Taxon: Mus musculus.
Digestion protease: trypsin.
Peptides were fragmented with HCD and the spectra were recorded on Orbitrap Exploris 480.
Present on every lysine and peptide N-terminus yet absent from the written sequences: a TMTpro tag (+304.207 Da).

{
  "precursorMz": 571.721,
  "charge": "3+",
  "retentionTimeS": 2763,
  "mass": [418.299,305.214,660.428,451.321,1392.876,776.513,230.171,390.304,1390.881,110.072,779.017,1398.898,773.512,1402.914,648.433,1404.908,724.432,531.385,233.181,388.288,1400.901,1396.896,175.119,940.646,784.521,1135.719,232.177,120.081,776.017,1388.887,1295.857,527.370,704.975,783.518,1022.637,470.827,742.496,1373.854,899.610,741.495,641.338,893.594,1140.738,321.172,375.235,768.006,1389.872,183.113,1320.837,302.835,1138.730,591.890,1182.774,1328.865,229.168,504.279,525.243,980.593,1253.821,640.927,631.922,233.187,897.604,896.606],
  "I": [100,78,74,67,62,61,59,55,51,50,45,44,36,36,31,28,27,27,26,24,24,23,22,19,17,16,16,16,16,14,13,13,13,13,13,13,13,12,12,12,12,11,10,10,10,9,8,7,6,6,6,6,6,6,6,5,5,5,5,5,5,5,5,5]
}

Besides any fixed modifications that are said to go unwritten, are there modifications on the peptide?
No, none to report.

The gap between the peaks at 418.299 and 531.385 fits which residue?
For a gap of 113.086, the match is leucine or isoleucine (L/I), with residue mass 113.084.

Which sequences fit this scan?
1) ILEIGKK [very high, 99%]

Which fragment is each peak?
ion	m/z
whole tag	305.214
a1	390.304
b1	418.299
y1	451.321
y3^2	470.827
y4^2	527.370
b2	531.385
y5^2	591.890
b6^2	631.922
y6^2	648.433
b3	660.428
b4	773.512
y3	940.646
y5	1182.774
y6	1295.857

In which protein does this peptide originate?
TATA-box binding protein associated factor 4 (Taf4, E9QAP7), residues 839 to 845.

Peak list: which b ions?
b1, b2, b3, b4 and b6.

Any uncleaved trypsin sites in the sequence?
1 skipped, after K6.